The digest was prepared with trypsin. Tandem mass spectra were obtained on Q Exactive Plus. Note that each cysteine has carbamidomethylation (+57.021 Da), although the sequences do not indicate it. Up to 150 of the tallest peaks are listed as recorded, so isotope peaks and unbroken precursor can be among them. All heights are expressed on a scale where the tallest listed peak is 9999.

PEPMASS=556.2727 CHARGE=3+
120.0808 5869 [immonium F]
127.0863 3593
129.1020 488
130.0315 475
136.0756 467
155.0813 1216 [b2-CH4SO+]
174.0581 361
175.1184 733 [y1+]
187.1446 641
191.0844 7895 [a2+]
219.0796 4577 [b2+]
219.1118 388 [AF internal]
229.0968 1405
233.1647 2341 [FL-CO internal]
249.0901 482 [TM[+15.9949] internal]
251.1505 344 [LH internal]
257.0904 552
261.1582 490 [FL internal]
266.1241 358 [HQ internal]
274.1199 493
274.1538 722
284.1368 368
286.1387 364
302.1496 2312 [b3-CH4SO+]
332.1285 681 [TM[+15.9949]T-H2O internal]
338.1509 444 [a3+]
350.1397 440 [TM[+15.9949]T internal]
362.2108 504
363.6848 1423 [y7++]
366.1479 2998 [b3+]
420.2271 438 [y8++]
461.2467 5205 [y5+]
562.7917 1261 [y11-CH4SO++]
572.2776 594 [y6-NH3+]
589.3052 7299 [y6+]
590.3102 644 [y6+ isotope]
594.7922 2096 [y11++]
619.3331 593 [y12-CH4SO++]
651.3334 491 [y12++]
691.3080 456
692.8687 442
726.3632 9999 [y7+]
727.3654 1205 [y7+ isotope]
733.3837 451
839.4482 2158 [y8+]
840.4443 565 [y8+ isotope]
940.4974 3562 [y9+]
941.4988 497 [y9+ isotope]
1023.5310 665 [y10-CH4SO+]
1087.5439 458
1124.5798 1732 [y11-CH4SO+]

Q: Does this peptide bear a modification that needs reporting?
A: Yes, report oxidation on M1 and oxidation on M6.

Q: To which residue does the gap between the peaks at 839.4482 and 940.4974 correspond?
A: Here the gap is 101.0492, a match for threonine (T) with its residue mass of 101.0477.

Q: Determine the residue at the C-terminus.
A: R, arginine.

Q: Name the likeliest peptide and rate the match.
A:
1) M[+15.9949]AFLTM[+15.9949]TLHQGGATR: 0.99

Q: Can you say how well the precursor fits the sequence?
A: That is an error of -0.3 ppm, since the calculated m/z is 556.2728.